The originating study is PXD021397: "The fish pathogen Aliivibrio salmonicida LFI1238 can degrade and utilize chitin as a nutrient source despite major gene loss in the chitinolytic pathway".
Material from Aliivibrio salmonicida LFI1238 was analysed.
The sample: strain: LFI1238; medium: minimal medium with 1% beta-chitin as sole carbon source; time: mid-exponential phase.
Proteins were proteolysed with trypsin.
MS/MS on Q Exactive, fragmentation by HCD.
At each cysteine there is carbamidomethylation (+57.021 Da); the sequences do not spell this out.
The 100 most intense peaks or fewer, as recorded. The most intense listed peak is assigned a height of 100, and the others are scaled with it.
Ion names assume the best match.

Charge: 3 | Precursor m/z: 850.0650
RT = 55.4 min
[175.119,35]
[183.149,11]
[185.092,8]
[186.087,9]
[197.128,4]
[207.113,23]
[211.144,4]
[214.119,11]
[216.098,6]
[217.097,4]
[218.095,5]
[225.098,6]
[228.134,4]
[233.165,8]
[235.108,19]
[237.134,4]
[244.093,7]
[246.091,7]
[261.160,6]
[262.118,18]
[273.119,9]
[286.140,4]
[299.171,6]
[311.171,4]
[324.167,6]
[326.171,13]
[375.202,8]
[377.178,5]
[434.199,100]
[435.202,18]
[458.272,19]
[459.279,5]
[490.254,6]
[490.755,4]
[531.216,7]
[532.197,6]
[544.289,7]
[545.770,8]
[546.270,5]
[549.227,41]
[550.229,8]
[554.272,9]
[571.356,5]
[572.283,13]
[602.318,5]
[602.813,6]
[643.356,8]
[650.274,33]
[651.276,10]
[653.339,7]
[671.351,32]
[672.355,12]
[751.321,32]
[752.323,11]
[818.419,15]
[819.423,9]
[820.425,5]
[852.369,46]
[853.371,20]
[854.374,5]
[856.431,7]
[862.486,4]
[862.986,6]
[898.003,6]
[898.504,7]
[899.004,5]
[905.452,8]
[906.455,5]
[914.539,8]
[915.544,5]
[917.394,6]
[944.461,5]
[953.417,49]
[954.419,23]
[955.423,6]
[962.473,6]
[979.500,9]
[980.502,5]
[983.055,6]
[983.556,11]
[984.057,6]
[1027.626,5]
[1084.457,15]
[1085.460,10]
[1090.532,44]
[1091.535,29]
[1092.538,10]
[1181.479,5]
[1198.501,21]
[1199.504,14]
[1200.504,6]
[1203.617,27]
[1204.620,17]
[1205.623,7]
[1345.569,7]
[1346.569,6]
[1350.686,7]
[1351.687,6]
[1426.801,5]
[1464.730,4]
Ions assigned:
- y1 +R, 175.119
- y3 +SD, 377.178
- y4 +G, 434.199
- y5 +N[Deamidated], 549.227
- y6 +T, 650.274
- y7 +T, 751.321
- y8 +T, 852.369
- y9 +T, 953.417
- y10 +M, 1084.457
- y11 +N, 1198.501
- y12 +F, 1345.569
- b2 +SF, 235.108
- b5 +LSH, 572.283
- b6 +V, 671.351
- b7 +F, 818.419
- b8 +S, 905.452
- b9 +G, 962.473
- b10 +Q, 1090.532
- b10²⁺, 545.770
- b11 +L, 1203.617
- b12 +F, 1350.686
- b13 +N, 1464.730
- y2-NH3, 273.119
- y5-H2O, 531.216
- y5-NH3, 532.197
- y11-NH3, 1181.479
- b2-H2O, 217.097
- b5-H2O, 554.272
- b6-H2O, 653.339
- b9-H2O, 944.461
- a2, 207.113
- a5, 544.289
- a6, 643.356
- int. GQ, 186.087
- int. NM-CO, 218.095
- int. SH, 225.098
- int. FL-CO, 233.165
- int. HV, 237.134
- int. NM, 246.091
- int. FL, 261.160
- int. FN, 262.118
- int. GQL, 299.171
- int. SHV, 324.167
- int. LFN, 375.202
- y4 13C, 435.202
- b10²⁺ 13C, 546.270
- y5 13C, 550.229
- y6 13C, 651.276
- b6 13C, 672.355
- y7 13C, 752.323
- b7 13C, 819.423
- b7 13C2, 820.425
- y8 13C, 853.371
- y8 13C2, 854.374
- b8 13C, 906.455
- y9 13C, 954.419
- y9 13C2, 955.423
- y10 13C, 1085.460
- b10 13C, 1091.535
- b10 13C2, 1092.538
- y11 13C, 1199.504
- y11 13C2, 1200.504
- b11 13C, 1204.620
- b11 13C2, 1205.623
- y12 13C, 1346.569
- b12 13C, 1351.687
Proposed peptide: SFLSHVFSGQLFNMTTTTN[Deamidated]GSDR - 99%
Molecular formula: C110H166N30O38S; Mass error: +1.2 ppm; Source protein: Na(+)-translocating NADH-quinone reductase subunit A (nqrA, B6EIC3); Organism: Aliivibrio salmonicida; Precursor neutral mass: 2547.173 Da